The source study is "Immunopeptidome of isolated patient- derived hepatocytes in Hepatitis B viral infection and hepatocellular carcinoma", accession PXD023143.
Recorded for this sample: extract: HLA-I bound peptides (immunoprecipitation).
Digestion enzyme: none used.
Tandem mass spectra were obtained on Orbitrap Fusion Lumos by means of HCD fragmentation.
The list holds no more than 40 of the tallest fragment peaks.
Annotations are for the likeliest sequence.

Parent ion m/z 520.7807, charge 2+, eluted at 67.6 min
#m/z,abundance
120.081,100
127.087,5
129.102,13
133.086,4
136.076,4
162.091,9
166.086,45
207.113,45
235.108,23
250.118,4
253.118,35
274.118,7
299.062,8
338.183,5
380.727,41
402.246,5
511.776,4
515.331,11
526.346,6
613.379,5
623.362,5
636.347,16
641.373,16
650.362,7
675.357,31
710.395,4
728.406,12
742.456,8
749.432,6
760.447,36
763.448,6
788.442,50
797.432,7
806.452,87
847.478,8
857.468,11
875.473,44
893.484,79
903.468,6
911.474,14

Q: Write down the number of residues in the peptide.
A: The peptide is 9 residues long.

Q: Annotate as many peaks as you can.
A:
F immonium: 120.081
y1: 166.086
a2: 207.113
b2: 235.108
y2: 253.118
b3-H2O: 274.118
b6(2+): 338.183
prec-H2O(2+): 511.776
y5: 636.347
b6: 675.357
y6: 749.432
a7: 760.447
b7: 788.442
y7: 806.452
a8: 847.478
b8-H2O: 857.468
b8: 875.473
y8: 893.484

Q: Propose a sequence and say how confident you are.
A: FSGIRNISF (confidence 0.99)

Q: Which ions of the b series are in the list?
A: b2, b6, b7 and b8.

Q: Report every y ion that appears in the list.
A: y1, y2, y5, y6, y7 and y8.

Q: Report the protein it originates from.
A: Disintegrin and metalloproteinase domain-containing protein 10 (ADAM10, O14672), residues 262 to 270.

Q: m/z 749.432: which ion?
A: Ion y6 is the peak at m/z 749.432: the last 6 residues (IRNISF), charge 1+.